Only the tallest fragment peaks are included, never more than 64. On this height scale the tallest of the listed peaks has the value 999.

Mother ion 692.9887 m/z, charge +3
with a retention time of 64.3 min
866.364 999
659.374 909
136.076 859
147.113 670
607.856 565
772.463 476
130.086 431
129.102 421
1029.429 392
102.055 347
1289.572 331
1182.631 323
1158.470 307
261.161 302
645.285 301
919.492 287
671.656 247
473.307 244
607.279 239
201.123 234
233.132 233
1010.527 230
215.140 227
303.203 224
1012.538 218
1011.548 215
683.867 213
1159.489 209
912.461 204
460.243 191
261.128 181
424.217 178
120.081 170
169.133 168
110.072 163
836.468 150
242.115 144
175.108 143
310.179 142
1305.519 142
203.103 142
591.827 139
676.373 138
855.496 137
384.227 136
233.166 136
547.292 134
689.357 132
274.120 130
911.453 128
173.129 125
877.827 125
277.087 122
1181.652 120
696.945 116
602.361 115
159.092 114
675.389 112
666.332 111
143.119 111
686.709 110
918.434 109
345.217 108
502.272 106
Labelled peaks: 102.06 -> imm. E, 129.10 -> y1-H2O, 130.09 -> y1-NH3, 136.08 -> imm. Y, 147.11 -> y1, 233.13 -> int M[Oxidation]L-CO, 261.13 -> int M[Oxidation]L, 277.09 -> int EM[Oxidation], 303.20 -> y3, 473.31 -> y5, 607.28 -> b5, 659.37 -> y7, 671.66 -> p-CH4SO+++, 772.46 -> y8, 855.50 -> y9-CH4SO, 866.36 -> b8, 919.49 -> y9, 1029.43 -> b9, 1158.47 -> b10, 1305.52 -> b11
First choice: RTGYESGDYEM[Oxidation]LGEGLGVK [99%]
PTMs: oxidation on M11
Elemental formula: C88H137N23O33S
Theoretical neutral mass: 2075.9470 Da
Bond coverage: 9 of 18
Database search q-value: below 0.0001
From protein: Dynactin subunit 2 (Dctn2, Q99KJ8)

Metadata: Species: Mus musculus. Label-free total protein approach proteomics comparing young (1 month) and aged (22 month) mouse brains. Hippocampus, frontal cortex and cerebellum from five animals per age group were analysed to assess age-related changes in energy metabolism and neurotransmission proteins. The sample: strain: C57BL/10J; extract: SDS lysate, MED FASP LysC and trypsin digest. Cleaved with trypsin. Measured on Q Exactive HF (HCD).